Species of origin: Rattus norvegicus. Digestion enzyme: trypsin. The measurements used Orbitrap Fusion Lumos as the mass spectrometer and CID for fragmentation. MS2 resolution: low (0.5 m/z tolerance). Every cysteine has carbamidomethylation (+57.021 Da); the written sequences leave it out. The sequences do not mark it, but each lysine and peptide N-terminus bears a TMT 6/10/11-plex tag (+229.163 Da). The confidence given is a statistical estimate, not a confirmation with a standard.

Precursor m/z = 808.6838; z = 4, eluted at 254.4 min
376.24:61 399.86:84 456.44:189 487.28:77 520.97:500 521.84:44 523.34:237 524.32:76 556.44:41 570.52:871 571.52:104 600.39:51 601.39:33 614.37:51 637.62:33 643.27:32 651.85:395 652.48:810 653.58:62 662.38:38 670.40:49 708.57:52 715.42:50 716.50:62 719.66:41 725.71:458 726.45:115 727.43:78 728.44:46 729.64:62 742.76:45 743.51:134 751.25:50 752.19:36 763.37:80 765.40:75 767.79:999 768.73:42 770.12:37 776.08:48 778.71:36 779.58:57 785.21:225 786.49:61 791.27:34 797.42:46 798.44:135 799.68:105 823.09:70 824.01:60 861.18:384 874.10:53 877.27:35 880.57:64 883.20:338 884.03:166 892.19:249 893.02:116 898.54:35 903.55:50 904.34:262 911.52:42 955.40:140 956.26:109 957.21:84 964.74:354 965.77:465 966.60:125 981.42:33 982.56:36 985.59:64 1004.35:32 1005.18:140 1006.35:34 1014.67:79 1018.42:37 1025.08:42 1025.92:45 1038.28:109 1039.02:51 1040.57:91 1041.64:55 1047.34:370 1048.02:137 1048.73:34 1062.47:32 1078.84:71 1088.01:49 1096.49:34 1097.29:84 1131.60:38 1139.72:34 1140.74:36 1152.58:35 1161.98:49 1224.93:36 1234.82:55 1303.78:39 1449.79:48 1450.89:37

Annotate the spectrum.
m/z 570.52: b9²⁺
m/z 652.48: y3
m/z 520.97: b8²⁺
m/z 965.77: y14²⁺
m/z 725.71: b11²⁺
m/z 651.85: b10²⁺
m/z 1047.34: y15²⁺
m/z 892.19: y13²⁺
m/z 523.34: y2
m/z 456.44: b7²⁺
m/z 955.40: b15²⁺
m/z 798.44: b6
m/z 1038.28: y15-H2O²⁺
m/z 1040.57: b8
m/z 399.86: b6²⁺
m/z 524.32: y2 M+1
m/z 880.57: y5
m/z 653.58: y3 M+1
m/z 1041.64: b8 M+1
m/z 614.37: b4
m/z 1449.79: b11
m/z 911.52: b7
m/z 1450.89: b11 M+1
m/z 1139.72: b9
m/z 981.42: y6

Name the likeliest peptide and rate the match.
DVGILALEVYFPAQYVDQTDLEKF
How sure: near certain, 99%

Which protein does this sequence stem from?
Hydroxymethylglutaryl-CoA synthase, mitochondrial (Hmgcs2, P22791), residues 53 to 76.

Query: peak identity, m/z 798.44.
You are looking at b6 at m/z 798.44, which corresponds to the first 6 residues (DVGILA), charge 1+.

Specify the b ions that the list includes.
b4, b6, b7, b8, b9, b10, b11 and b15.

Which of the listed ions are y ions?
y2, y3, y5, y6, y13, y14 and y15.